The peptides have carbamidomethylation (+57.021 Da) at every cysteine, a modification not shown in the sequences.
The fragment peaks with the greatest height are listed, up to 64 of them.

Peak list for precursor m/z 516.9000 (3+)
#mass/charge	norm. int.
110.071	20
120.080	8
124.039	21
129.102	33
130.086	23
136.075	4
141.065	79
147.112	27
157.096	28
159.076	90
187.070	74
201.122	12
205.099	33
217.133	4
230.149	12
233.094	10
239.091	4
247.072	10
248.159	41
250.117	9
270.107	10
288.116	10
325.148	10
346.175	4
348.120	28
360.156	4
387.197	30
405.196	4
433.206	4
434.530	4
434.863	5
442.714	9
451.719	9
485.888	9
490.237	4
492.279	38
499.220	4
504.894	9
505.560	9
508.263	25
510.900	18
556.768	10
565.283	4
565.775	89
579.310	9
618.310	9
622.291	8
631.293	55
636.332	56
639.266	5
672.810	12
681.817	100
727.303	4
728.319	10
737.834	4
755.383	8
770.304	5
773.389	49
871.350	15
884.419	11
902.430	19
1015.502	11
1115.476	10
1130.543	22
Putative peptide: GETMDLQ(+0.98)HGSPFTK, 0.99
Mods: deamidation on Q7
Calculated mass: 1547.6926 Da
Precursor error: -9.3 ppm
Protein: L-lactate dehydrogenase A-like 6B (LDHAL6B, Q9BYZ2)
Organism: Homo sapiens
Neutral mass: 1547.678 Da
Order not fixed by the main ion series: G1-E2, P11-F12
Peak assignments: 681.817 is y12 2+ | 159.076 is a2 | 565.775 is y10 2+ | 187.070 is b2 | 636.332 is y6 | 631.293 is y11 2+ | 773.389 is y7 | 248.159 is y2 | 492.279 is y4 | 205.099 is internal TM-CO | 129.102 is y1-H2O | 387.197 is y7 2+ | 348.120 is internal TMD | 147.112 is y1 | 508.263 is y9 2+ | 130.086 is y1-NH3 | 1130.543 is y10 | 110.071 is immonium H | 902.430 is y8 | 510.900 is p-H2O 3+ | 230.149 is y2-H2O | 672.810 is y12-H2O 2+ | 884.419 is y8-H2O | 247.072 is internal MD | 556.768 is y10-H2O 2+ | 233.094 is internal TM | 270.107 is b3-H2O | 288.116 is b3 | 579.310 is y5 | 442.714 is y8-H2O 2+ | 451.719 is y8 2+ | 622.291 is y11-H2O 2+ | 120.080 is immonium F | 755.383 is y7-H2O | 346.175 is internal PFT | 433.206 is internal SPFT | 360.156 is internal MDL

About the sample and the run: The sample under study is from Homo sapiens. enzyme=trypsin. Fragmentation technique: HCD.